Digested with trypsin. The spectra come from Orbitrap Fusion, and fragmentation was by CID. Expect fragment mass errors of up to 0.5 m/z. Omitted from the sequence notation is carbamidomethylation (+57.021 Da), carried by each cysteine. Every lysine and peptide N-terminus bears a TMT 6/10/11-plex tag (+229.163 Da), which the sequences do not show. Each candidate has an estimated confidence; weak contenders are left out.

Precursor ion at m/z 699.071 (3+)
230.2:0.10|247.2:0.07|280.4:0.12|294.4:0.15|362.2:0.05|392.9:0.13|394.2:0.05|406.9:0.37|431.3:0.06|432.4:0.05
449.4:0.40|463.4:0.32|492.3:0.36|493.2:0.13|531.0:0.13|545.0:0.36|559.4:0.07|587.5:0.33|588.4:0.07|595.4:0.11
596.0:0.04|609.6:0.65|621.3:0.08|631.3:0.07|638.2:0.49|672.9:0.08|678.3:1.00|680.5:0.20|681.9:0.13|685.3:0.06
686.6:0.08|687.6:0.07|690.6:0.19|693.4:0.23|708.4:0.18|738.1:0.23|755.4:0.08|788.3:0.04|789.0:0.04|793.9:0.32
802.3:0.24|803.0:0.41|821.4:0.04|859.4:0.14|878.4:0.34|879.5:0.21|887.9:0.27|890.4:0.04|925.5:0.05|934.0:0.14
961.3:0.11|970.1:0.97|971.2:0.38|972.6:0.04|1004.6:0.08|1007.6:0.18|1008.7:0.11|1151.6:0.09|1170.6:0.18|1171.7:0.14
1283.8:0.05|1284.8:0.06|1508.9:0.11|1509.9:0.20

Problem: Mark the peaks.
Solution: 609.6 b6++, 638.2 b7++, 406.9 b3++, 545.0 b5++, 492.3 y4, 878.4 y8, 587.5 b1, 463.4 b4++, 887.9 b12++, 802.3 b10++, 693.4 p-H2O+++, 738.1 b9++, 879.5 y8 isotope, 708.4 y6, 1170.6 y10, 1007.6 y9, 294.4 b1++, 1171.7 y10 isotope, 859.4 b11++, 493.2 y4 isotope, 1008.7 y9 isotope, 1508.9 y13, 961.3 b13++, 621.3 y5, 559.4 a1, 588.4 b1 isotope, 1283.8 y11, 362.2 y3-NH3, 821.4 y7

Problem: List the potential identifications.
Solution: KPQIYEGLSEIGFR (prob. 0.99)

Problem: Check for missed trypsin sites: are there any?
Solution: Missed cleavages: none.

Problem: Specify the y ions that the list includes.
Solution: y4, y5, y6, y7, y8, y9, y10, y11 and y13.

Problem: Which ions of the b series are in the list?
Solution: b1, b3, b4, b5, b6, b7, b9, b10, b11, b12 and b13.